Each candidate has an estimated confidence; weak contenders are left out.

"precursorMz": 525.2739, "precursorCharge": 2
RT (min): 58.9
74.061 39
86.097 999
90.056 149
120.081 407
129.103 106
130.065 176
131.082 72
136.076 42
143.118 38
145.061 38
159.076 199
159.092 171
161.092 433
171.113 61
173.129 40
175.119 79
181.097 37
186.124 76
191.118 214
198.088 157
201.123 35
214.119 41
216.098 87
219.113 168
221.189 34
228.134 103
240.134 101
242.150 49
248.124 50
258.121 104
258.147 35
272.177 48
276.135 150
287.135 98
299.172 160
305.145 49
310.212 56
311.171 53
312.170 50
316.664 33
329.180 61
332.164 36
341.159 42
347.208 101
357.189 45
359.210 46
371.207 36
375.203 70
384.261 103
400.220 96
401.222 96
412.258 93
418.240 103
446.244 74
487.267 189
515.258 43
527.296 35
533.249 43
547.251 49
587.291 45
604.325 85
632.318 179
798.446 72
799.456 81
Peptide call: FAGVAWLGSAA [99%]
Modifications: none; Molecular formula: C50H72N12O13; Calculated mass: 1048.5342 Da; Mass error: -0.9 ppm; Backbone bonds with an ion: 9 of 10; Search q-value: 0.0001; Measured neutral mass: 1048.533 Da; Order taken from the database: F1-A2
Marked peaks: 90.056 -> y1 | 161.092 -> y2 | 248.124 -> y3 | 305.145 -> y4 | 219.113 -> b2 | 276.135 -> b3 | 375.203 -> b4 | 446.244 -> b5 | 632.318 -> b6 | 287.135 -> y4-H2O | 400.220 -> y5-H2O | 258.121 -> b3-H2O | 357.189 -> b4-H2O | 191.118 -> a2 | 347.208 -> a4 | 604.325 -> a6 | 131.082 -> SA-CO internal | 143.118 -> VA-CO internal | 145.061 -> GS internal | 159.076 -> SA internal | 171.113 -> VA internal | 228.134 -> AGV internal | 240.134 -> LGS-H2O internal | 258.147 -> LGS internal | 299.172 -> AGVA internal | 371.207 -> AWL internal | 86.097 -> immonium L/I | 120.081 -> immonium F | 159.092 -> immonium W
Probably co-isolated: TNLAM(+15.99)LIPTLPGWK, charge 3, m/z 524.29; its peaks: 216.098 -> b2 | 329.180 -> b3 | 487.267 -> y4 | 547.251 -> b5 | 798.446 -> y7

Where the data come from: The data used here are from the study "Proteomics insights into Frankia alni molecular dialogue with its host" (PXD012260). Source species: Frankia alni ACN14a. Sample conditions: strain: ACN14a. The protease used was trypsin. The measurements were made on Q Exactive.